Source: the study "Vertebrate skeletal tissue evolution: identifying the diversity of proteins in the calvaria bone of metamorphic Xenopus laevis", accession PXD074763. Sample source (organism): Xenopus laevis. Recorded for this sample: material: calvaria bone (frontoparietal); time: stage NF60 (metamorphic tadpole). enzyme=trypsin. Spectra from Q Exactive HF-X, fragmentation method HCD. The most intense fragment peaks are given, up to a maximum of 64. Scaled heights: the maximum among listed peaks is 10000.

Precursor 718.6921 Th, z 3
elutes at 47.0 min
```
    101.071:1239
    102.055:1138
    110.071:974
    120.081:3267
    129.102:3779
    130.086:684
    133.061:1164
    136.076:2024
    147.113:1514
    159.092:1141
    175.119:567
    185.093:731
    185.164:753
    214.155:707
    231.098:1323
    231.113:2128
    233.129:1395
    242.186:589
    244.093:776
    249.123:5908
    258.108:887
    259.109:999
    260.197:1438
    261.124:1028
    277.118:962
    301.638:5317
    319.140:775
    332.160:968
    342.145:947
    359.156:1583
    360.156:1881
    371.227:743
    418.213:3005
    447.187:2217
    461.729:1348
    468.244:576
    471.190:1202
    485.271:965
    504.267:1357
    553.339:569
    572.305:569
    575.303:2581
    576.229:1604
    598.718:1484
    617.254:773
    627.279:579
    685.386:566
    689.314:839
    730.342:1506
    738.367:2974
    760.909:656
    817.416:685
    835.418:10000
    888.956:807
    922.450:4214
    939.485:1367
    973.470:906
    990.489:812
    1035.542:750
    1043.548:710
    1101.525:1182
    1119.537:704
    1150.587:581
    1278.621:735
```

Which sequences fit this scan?
EFTEQLKDQLSPYADELK, 0.99

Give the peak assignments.
- 101.071: imm. Q
- 102.055: a1
- 120.081: imm. F
- 129.102: y1-H2O
- 130.086: y1-NH3
- 136.076: imm. Y
- 147.113: y1
- 185.093: int(SP)
- 231.098: int(TE)
- 233.129: int(PY-CO)
- 242.186: y2-H2O
- 244.093: int(DQ)
- 249.123: a2
- 258.108: int(EQ)
- 259.109: b2-H2O
- 260.197: y2
- 261.124: int(PY)
- 277.118: b2
- 332.160: int(PYA)
- 359.156: int(TEQ)
- 360.156: b3-H2O
- 371.227: y3-H2O
- 418.213: y7²⁺
- 447.187: int(PYAD)
- 461.729: y8²⁺
- 485.271: int(QLKD)
- 504.267: y4
- 575.303: y5
- 576.229: int(PYADE)
- 617.254: b5-H2O
- 689.314: int(PYADEL)
- 730.342: b6-H2O
- 738.367: y6
- 817.416: y7-H2O
- 835.418: y7
- 888.956: y15²⁺
- 922.450: y8
- 939.485: y16²⁺
- 973.470: b8-H2O
- 1035.542: y9
- 1101.525: b9-H2O
- 1119.537: b9
- 1278.621: y11

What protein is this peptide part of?
Apolipoprotein A-IV (apoa4.L, Q5XHD2), residues 258 to 275; the same sequence is also encoded elsewhere (other genes: 1).

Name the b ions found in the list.
b2 and b9.

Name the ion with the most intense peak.
That's y7 at m/z 835.418, in other words the last 7 residues (PYADELK), charge 1+.

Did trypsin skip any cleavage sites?
Yes; the enzyme missed 1, after K7.